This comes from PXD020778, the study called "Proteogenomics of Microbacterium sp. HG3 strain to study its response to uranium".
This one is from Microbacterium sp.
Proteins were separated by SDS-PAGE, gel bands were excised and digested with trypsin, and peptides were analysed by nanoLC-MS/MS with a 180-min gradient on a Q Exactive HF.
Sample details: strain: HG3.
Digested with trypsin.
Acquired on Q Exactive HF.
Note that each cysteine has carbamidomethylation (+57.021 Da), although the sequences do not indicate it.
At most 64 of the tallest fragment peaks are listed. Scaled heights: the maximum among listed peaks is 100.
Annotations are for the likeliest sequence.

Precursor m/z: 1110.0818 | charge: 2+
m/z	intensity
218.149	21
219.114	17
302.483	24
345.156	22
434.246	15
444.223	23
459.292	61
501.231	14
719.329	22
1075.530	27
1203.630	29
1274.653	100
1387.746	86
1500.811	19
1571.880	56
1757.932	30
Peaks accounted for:
* 218.149 = y2
* 459.292 = y4
* 1075.530 = y10
* 1203.630 = y11
* 1274.653 = y12
* 1387.746 = y13
* 1500.811 = y14
* 1571.880 = y15
* 1757.932 = y17
* 219.114 = b2
* 719.329 = b8
* 345.156 = b4-18
* 444.223 = b5-18
Likeliest peptide: AFGSVGEAILAKDEGSLDLQAK (very likely)
PTMs: none | Error: +0.4 ppm | Bond coverage: 10 of 21 | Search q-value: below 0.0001 | Protein match: DNA-directed RNA polymerase subunit beta' (rpoC, A0AAJ5VCT3) | Protein positions: 601-622 | Observed mass: 2218.149 Da